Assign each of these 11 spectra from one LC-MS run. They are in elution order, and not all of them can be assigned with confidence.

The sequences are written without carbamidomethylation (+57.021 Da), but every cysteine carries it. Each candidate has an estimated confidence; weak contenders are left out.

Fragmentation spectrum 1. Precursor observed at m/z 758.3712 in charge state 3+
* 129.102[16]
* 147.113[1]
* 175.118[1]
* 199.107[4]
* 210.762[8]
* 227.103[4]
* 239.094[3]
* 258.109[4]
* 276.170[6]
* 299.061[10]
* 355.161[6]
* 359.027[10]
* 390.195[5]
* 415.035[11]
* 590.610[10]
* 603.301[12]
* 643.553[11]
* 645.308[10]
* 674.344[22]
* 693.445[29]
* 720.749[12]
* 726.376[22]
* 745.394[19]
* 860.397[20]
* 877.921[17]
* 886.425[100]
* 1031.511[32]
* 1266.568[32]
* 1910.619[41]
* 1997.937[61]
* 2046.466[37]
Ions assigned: 147.113 y1; 390.195 y4; 603.301 y7; 674.344 y8; 745.394 y9; 1031.511 y12; 886.425 y18 2+; 276.170 b2; 1997.937 b20; 129.102 y1-H2O; 877.921 y18-NH3 2+; 199.107 internal PE-CO; 227.103 internal PE; 258.109 internal EQ; 355.161 internal PEQ
Matches: {"FKPEPEQEKESQAAAAAAGGEK": "90%"}
Elemental formula: C97H153N27O36; Theoretical neutral mass: 2272.0972 Da; Protein: Uncharacterized protein (CHLRE_06g291550v5, A0A2K3DQA0); Protein positions: 202-223

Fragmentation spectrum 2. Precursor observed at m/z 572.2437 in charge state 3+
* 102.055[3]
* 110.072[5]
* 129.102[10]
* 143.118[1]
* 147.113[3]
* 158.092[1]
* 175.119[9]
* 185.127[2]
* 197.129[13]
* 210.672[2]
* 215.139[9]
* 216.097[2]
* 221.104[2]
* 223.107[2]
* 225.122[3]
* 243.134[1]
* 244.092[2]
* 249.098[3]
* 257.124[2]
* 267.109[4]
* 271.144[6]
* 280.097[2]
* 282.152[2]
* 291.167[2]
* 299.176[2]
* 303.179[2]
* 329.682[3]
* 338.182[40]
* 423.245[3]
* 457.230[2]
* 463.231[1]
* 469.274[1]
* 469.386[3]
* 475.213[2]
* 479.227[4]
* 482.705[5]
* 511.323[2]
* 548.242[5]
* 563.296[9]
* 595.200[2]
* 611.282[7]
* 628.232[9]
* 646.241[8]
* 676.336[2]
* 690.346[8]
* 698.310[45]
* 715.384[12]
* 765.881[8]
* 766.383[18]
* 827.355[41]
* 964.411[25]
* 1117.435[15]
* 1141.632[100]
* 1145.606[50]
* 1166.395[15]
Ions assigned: 175.119 y1; 338.182 y2; 611.282 y5; 698.310 y6; 827.355 y7; 964.411 y8; 482.705 y8 2+; 243.134 b2; 158.092 y1-NH3; 225.122 b2-H2O; 102.055 a1; 215.139 a2; 110.072 imm. H
Matches: {"EIESYEHESASDYR": "99%"}
Elemental formula: C72H103N19O30; Theoretical neutral mass: 1713.7118 Da; Protein: Golgi apparatus protein 1 (CHLRE_12g503500v5, A0A2K3D338); Protein positions: 477-490

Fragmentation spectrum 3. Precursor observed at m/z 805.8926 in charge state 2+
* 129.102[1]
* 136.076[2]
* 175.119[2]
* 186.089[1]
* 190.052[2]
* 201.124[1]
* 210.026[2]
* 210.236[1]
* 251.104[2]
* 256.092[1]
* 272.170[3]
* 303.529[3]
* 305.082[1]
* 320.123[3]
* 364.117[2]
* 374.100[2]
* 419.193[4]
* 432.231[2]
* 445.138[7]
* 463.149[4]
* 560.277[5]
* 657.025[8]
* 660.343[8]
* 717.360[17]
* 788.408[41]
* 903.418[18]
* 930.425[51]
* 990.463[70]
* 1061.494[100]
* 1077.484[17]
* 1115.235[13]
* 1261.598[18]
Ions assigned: 175.119 y1; 660.343 y8; 717.360 y9; 788.408 y10; 903.418 y11; 990.463 y12; 1061.494 y13; 1261.598 y15; 419.193 b4-H2O; 186.089 internal AGG; 201.124 internal SL; 251.104 internal SY; 136.076 imm. Y
Matches: {"VSYSLASDAGSAAGGAAR": "90%"}
Elemental formula: C66H107N21O26; Theoretical neutral mass: 1609.7696 Da

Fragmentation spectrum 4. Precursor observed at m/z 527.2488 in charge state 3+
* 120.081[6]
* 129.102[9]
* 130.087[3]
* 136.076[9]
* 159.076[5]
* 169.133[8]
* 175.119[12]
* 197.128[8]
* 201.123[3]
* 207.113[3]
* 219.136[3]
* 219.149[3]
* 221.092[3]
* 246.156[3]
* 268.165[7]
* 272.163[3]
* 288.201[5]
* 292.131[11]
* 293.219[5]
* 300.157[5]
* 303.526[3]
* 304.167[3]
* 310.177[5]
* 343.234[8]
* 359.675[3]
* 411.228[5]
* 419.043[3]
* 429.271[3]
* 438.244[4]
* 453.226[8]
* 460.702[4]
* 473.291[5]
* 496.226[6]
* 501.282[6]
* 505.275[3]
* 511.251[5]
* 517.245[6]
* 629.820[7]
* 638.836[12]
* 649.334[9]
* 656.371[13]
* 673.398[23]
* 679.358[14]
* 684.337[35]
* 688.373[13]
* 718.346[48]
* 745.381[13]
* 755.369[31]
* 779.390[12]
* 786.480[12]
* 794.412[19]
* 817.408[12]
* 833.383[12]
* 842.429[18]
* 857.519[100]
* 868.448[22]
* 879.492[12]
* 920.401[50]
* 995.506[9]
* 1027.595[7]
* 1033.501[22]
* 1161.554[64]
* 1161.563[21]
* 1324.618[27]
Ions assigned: 175.119 y1; 453.226 y3; 718.346 y5; 359.675 y5 2+; 833.383 y6; 920.401 y7; 460.702 y7 2+; 1033.501 y8; 517.245 y8 2+; 1161.554 y10; 1324.618 y11; 272.163 internal ALS; 292.131 internal AYG; 120.081 imm. F; 136.076 imm. Y
Matches: {"SPAYGALSDHQFMR": "98%"}
Elemental formula: C69H102N20O21S; Theoretical neutral mass: 1578.7249 Da; Protein: methylenetetrahydrofolate reductase (NADH) (CHLRE_10g433600v5, A0A2K3DA10); Protein positions: 361-374

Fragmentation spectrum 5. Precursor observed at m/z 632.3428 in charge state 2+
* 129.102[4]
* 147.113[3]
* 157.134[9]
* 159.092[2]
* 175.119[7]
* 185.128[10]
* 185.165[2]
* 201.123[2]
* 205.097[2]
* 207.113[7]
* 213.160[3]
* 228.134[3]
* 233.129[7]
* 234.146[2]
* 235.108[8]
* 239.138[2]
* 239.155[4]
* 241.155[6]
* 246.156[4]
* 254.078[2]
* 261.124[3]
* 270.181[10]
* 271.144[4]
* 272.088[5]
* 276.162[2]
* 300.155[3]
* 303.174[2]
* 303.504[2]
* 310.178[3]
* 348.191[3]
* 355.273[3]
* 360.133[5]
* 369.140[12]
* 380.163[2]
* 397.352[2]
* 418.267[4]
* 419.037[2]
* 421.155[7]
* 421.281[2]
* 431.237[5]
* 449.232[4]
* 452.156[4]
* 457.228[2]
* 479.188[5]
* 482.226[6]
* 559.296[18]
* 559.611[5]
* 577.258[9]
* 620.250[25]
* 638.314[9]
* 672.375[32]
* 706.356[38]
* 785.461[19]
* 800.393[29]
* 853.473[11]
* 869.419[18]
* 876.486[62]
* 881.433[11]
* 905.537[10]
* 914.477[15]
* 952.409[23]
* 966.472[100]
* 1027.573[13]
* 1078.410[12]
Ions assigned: 147.113 y1; 234.146 y2; 418.267 y4; 706.356 y6; 869.419 y7; 966.472 y8; 185.128 b2; 129.102 y1-H2O; 157.134 a2; 360.133 internal CQA; 421.155 internal PYC; 620.250 internal PYCQA
Matches: {"AILPYCQALSK": "99%"}
Elemental formula: C57H94N14O16S; Theoretical neutral mass: 1262.6693 Da

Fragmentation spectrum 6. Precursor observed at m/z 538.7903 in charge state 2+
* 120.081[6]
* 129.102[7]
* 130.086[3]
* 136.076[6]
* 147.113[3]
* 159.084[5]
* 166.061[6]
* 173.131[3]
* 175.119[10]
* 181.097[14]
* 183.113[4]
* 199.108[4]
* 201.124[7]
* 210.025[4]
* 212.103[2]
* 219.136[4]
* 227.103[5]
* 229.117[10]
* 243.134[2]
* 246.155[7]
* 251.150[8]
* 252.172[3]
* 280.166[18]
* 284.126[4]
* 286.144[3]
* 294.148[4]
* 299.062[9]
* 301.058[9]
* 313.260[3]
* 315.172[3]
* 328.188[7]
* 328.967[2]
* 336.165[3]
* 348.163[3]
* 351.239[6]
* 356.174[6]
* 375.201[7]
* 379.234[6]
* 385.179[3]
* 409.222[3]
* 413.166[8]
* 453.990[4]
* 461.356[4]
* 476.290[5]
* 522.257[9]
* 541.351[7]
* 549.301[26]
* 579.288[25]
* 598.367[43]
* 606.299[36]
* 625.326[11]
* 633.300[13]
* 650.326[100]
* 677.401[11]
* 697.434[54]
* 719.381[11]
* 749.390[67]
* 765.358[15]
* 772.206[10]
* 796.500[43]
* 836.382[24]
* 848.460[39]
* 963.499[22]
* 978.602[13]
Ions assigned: 175.119 y1; 246.155 y2; 375.201 y3; 522.257 y4; 579.288 y5; 650.326 y6; 749.390 y7; 848.460 y8; 963.499 y9; 229.117 b2; 328.188 b3; 633.300 y6-NH3; 201.124 a2; 120.081 imm. F
Matches: {"IDVVAGFEAR": "99%"}
Elemental formula: C48H77N13O15; Theoretical neutral mass: 1075.5662 Da; Protein: adenine phosphoribosyltransferase (CHLRE_17g704850v5, A8IPS8); Protein positions: 57-66

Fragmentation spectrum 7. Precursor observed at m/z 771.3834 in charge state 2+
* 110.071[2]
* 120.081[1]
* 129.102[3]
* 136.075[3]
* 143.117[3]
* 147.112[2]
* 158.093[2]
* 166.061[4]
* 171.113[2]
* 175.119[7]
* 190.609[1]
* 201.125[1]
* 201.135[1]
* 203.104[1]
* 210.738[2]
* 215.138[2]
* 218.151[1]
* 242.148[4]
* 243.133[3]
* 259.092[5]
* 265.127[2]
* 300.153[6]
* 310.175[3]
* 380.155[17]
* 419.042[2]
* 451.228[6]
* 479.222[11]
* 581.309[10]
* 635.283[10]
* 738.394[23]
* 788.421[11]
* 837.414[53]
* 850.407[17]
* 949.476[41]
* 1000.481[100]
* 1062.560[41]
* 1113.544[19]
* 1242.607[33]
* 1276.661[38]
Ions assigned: 175.119 y1; 581.309 y4; 837.414 y6; 1000.481 y7; 1242.607 y9; 171.113 b2; 300.153 b3; 158.093 y1-NH3; 143.117 a2; 215.138 internal LE-CO; 243.133 internal LE; 259.092 internal EE; 136.075 imm. Y
Matches: {"GLEELYQQYKDR": "99%"}
Elemental formula: C68H104N18O23; Theoretical neutral mass: 1540.7522 Da; Protein: Glutathione peroxidase-like peroxiredoxin GPX5 (GPX5, O22448); Protein positions: 46-57

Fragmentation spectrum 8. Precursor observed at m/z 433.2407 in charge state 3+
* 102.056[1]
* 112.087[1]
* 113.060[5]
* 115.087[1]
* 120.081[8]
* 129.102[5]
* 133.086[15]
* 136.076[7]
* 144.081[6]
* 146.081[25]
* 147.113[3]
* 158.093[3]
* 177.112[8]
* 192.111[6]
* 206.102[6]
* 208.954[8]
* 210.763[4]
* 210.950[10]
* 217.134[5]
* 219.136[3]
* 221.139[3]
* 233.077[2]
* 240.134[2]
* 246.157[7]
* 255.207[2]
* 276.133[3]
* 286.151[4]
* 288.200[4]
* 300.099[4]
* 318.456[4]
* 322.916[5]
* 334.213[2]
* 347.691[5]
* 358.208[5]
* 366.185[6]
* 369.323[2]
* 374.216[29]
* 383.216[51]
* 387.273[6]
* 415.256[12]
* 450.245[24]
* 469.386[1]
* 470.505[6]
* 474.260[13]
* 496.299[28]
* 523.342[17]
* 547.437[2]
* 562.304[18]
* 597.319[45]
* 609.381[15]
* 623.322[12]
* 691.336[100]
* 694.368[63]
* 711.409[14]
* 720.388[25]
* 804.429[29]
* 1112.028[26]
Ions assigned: 450.245 y3; 597.319 y4; 694.368 y5; 347.691 y5 2+; 562.304 b9 2+; 158.093 y1-NH3; 286.151 y2-NH3; 112.087 imm. R-NH3; 120.081 imm. F; 136.076 imm. Y
Matches: {"AKQYLPFFQR": "90%"}
Elemental formula: C63H92N16O14; Theoretical neutral mass: 1296.6979 Da; Protein: Uncharacterized protein (CHLRE_11g477850v5, A0A2K3D8G2); Protein positions: 571-580

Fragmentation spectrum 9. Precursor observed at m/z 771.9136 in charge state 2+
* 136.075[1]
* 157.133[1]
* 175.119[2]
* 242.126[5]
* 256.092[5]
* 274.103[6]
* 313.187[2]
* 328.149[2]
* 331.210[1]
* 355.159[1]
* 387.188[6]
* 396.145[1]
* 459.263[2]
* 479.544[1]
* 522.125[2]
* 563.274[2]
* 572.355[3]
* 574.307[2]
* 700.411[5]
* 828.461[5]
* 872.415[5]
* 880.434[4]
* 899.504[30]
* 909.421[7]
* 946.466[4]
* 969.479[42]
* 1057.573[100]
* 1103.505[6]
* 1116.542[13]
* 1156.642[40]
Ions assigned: 175.119 y1; 331.210 y3; 459.263 y4; 572.355 y5; 700.411 y6; 828.461 y7; 899.504 y8; 1057.573 y10; 1156.642 y11; 274.103 b3; 387.188 b4; 256.092 b3-H2O
Matches: {"DSALVSAAQQLQGVR": "99%"}
Elemental formula: C64H111N21O23; Theoretical neutral mass: 1541.8162 Da; Protein: Uncharacterized protein (CHLRE_06g278255v5, A0A2K3DPC8); Protein positions: 802-816

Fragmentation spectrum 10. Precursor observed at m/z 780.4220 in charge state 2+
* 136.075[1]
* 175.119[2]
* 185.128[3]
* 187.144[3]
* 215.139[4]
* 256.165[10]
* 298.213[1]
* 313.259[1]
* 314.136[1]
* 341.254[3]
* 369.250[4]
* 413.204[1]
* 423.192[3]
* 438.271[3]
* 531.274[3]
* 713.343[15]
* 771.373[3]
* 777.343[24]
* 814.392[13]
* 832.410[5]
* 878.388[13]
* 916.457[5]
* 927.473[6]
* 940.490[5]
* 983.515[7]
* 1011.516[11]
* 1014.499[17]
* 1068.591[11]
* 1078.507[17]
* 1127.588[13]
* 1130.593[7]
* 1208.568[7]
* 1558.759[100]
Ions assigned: 423.192 y3; 777.343 y6; 878.388 y7; 1078.507 y9; 185.128 b2; 256.165 b3; 369.250 b4; 713.343 y6-CH4SO; 814.392 y7-CH4SO; 927.473 y8-CH4SO; 1127.588 y10-CH4SO; 341.254 a4; 298.213 internal AIL
Matches: {"LAAILSLTPEQM[Oxidation]EK": "99%"}
Elemental formula: C68H118N16O23S; Theoretical neutral mass: 1558.8276 Da; Protein: PCI domain-containing protein (CHLRE_14g632775v5, A0A2K3CYU3); Protein positions: 412-425

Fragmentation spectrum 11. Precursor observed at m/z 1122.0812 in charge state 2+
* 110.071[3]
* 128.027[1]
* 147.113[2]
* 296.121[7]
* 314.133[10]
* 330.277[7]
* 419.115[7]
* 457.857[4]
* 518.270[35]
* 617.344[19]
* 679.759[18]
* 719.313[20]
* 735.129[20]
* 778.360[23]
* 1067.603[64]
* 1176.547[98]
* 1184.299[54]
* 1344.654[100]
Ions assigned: 147.113 y1; 1067.603 y11; 518.270 b5; 617.344 b6; 1176.547 b11; 1344.654 b13; 314.133 internal PTD; 110.071 imm. H
Matches: {"[Gln->pyro-Glu]-QGLVHVSELDDPAPTDVAAVVK": "60%"}

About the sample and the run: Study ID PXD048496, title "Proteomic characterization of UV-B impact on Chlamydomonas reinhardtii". The sample was obtained from Chlamydomonas reinhardtii. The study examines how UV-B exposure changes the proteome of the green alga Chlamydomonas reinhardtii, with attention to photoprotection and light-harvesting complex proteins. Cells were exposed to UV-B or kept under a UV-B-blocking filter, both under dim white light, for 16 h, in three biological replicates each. Sample details: material: cells, membrane-enriched pellet; treatment: UV-B; time: 16 h; medium: High Salt Medium. The enzyme used for digestion was trypsin. The experiment used Q Exactive HF as its mass spectrometer.